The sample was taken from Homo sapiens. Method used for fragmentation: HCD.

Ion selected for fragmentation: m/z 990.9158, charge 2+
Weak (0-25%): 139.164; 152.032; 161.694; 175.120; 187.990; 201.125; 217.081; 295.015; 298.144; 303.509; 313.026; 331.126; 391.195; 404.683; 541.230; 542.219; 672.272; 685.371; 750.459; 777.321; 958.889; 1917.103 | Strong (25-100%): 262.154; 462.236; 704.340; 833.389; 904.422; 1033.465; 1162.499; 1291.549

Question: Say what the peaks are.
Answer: 175.120 (y1 +R), 262.154 (y2 +S), 391.195 (y3 +E), 462.236 (y4 +A), 704.340 (y6 +NQ), 833.389 (y7 +E), 904.422 (y8 +A), 1033.465 (y9 +E), 1162.499 (y10 +E), 1291.549 (y11 +E), 298.144 (b3-H2O), 541.230 (b5-H2O), 542.219 (b5-NH3), 672.272 (b6-H2O), 201.125 (a2), 331.126 (SEN internal)

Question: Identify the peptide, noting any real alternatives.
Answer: EVSENMEEEAENQAESR - very strong, 99%

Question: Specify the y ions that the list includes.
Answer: y1, y2, y3, y4, y6, y7, y8, y9, y10 and y11.

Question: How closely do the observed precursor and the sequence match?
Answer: The deviation from the calculated m/z of 990.9080 is +7.9 ppm.

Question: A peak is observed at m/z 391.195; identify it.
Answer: m/z 391.195 is y3: the last 3 residues (ESR), charge 1+.

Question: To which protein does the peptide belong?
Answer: Nuclear autoantigenic sperm protein (NASP, P49321), residues 754 to 770.